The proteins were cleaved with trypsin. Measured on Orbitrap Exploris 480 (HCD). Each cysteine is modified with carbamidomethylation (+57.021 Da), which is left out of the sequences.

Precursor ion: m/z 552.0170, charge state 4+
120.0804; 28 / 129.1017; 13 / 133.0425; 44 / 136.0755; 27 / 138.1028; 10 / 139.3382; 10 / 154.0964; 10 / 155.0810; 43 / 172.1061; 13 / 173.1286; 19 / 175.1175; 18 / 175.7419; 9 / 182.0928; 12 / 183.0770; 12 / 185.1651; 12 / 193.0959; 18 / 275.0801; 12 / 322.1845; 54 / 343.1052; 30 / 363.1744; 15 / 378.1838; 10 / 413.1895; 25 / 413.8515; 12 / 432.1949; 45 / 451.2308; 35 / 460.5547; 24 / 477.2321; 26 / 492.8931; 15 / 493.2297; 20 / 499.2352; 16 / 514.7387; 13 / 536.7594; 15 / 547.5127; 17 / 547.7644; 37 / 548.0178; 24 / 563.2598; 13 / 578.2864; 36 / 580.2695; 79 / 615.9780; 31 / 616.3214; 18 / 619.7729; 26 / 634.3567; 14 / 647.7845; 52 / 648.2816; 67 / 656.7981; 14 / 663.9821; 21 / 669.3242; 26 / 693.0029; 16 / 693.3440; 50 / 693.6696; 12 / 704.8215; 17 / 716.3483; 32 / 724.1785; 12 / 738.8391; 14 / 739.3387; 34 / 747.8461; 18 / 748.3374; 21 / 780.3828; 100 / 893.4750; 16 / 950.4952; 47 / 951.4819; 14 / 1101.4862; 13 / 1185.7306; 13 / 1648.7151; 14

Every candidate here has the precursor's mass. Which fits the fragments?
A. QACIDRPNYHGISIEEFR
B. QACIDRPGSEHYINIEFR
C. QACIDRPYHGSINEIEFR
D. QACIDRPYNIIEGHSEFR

QACIDRPNYHGISIEEFR, candidate A.

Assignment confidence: 99%
What each peak is:
m/z 175.1175: y1+
m/z 322.1845: y2+
m/z 451.2308: y3+
m/z 580.2695: y4+
m/z 780.3828: y6+
m/z 893.4750: y7+
m/z 950.4952: y8+
m/z 578.2864: y14+++
m/z 615.9780: y15+++
m/z 669.3242: y16+++
m/z 693.0029: y17+++
m/z 656.7981: b11++
m/z 182.0928: b2-H2O+
m/z 183.0770: b2-NH3+
m/z 343.1052: b3-NH3+
m/z 1101.4862: b9-NH3+
m/z 619.7729: b10-NH3++
m/z 647.7845: b11-H2O++
m/z 648.2816: b11-NH3++
m/z 704.8215: b12-NH3++
m/z 747.8461: b13-H2O++
m/z 748.3374: b13-NH3++
m/z 172.1061: a2+
m/z 547.5127: p-H2O++++
m/z 547.7644: p-NH3++++
m/z 120.0804: Imm-F
m/z 133.0425: Imm-C(cam)
m/z 136.0755: Imm-Y
m/z 548.0178: p-NH3++++ isotope